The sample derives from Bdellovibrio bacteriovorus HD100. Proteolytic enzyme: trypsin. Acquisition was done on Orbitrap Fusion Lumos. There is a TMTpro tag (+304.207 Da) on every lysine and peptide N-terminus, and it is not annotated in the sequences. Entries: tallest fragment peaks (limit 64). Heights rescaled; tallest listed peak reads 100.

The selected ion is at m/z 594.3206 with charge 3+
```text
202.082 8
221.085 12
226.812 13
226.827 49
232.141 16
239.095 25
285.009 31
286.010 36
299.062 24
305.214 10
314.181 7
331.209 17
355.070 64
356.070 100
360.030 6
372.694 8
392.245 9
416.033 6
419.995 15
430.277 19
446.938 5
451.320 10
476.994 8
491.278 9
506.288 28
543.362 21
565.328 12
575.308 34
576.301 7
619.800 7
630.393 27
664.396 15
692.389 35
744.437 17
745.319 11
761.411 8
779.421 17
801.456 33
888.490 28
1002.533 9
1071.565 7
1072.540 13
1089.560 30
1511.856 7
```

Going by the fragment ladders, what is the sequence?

The precursor, m/z 594.3206 with charge state 3+, has neutral mass 1779.940 Da.

y ladder, starting at 19.018 for water plus a proton, read from the C-terminus:
y2 232.141: +213.123 = a gap that may be G + R, or N + V (this step gives no order)
y3 331.209: +99.068 = V
y4 430.277: +99.068 = V
y5 543.362: +113.085 = L/I
y6 630.393: +87.031 = S
y7 744.437: +114.044 = N
y8 801.456: +57.019 = G
y9 888.490: +87.034 = S
y10 1002.533: +114.043 = N
y11 1089.560: +87.027 = S
Going from the last y ion to the whole peptide (MH+): 691.39 = a gap (residues unknown)

The b-ion series, read from the N-terminus, with a start of 1.007 (one proton):
b1 392.245: +391.238 = S with the terminal +304.21
b2 506.288: +114.043 = N
b4 692.389: +186.101 = a gap that may be S + V (this step gives no order)
b5 779.421: +87.032 = S

What the steps support is SN[gap 186.101]SNSGNSLVV[gap 213.123]; they leave the rest open. Leu and Ile weigh the same, so both are written L.

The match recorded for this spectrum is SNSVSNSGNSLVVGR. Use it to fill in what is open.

The gap of 186.101 is SV, calculated 186.100.
The gap of 213.123 is GR, calculated 213.123.
The whole peptide comes to 1779.940 Da, against 1779.940 measured.

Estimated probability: 99%
Assignments:
- 202.082: internal NS
- 232.141: y2
- 305.214: whole tag
- 314.181: y3-NH3
- 331.209: y3
- 392.245: b1
- 430.277: y4
- 506.288: b2
- 543.362: y5
- 565.328: a3
- 575.308: b3-H2O
- 630.393: y6
- 664.396: a4
- 692.389: b4
- 744.437: y7
- 761.411: b5-H2O
- 779.421: b5
- 801.456: y8
- 888.490: y9
- 1002.533: y10
- 1072.540: y11-NH3
- 1089.560: y11